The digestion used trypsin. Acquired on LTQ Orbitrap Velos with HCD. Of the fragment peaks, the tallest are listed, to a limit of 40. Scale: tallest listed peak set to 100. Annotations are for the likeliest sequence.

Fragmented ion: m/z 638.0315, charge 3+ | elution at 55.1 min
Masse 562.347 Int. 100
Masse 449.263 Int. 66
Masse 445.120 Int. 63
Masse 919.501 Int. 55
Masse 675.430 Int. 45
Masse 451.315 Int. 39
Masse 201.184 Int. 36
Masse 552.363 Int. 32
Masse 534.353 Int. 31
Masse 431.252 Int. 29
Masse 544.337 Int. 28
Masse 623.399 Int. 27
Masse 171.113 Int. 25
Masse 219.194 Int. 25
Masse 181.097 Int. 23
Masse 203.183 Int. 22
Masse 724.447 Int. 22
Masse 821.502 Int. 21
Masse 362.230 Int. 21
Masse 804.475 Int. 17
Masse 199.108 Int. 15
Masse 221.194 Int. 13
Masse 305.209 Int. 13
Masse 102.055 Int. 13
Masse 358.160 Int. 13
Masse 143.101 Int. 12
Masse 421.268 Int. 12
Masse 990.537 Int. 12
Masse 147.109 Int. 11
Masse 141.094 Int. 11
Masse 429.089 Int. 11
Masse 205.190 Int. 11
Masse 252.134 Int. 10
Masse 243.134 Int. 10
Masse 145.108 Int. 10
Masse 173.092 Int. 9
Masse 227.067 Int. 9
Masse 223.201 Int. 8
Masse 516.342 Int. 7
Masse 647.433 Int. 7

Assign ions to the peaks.
m/z 451.315: y1
m/z 552.363: y2
m/z 623.399: y3
m/z 724.447: y4
m/z 821.502: y5
m/z 362.230: b1
m/z 449.263: b2
m/z 562.347: b3
m/z 675.430: b4
m/z 804.475: b5
m/z 919.501: b6
m/z 990.537: b7
m/z 431.252: b2-H2O
m/z 544.337: b3-H2O
m/z 421.268: a2
m/z 534.353: a3
m/z 647.433: a4
m/z 171.113: int TP-CO
m/z 173.092: int AT
m/z 181.097: int TP-H2O
m/z 199.108: int TP
m/z 243.134: int LE
m/z 358.160: int LED
m/z 102.055: imm. E
m/z 305.209: intact tag

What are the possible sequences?
[iTRAQ8plex]-GSILEDATPTATK[iTRAQ8plex]
Assignment confidence: 99%

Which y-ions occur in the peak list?
y1, y2, y3, y4 and y5.

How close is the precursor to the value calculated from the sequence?
The expected m/z is 638.0331, making the error -2.5 ppm.

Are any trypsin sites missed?
None present.